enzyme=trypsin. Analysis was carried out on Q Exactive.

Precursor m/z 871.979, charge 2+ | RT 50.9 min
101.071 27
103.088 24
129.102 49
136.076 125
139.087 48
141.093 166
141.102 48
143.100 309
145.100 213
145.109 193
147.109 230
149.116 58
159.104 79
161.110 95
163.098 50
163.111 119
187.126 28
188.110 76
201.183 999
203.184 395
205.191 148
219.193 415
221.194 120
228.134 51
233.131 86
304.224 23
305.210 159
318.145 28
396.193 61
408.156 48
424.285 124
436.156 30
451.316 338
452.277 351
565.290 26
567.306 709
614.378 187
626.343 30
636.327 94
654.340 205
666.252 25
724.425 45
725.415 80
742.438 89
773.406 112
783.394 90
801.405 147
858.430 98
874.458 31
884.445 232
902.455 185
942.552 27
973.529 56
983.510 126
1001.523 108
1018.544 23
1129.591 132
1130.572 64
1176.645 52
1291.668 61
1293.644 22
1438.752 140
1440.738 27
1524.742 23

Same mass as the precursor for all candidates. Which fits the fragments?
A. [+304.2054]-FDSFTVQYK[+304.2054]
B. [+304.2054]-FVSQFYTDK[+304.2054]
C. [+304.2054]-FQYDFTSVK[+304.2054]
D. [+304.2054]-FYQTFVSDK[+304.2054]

The answer is A.

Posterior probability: 99%
Marked peaks: {"101.07": "imm(Q)", "136.08": "imm(Y)", "228.13": "int(VQ)", "305.21": "whole tag", "424.29": "a1+", "451.32": "y1+", "452.28": "b1+", "567.31": "b2+", "614.38": "y2+", "626.34": "a3+", "636.33": "b3-H2O+", "654.34": "b3+", "724.43": "y3-H2O+", "725.42": "y3-NH3+", "742.44": "y3+", "773.41": "a4+", "783.39": "b4-H2O+", "801.41": "b4+", "874.46": "a5+", "884.45": "b5-H2O+", "902.46": "b5+", "942.55": "y5+", "973.53": "a6+", "983.51": "b6-H2O+", "1001.52": "b6+", "1129.59": "b7+", "1176.65": "y7+", "1291.67": "y8+"}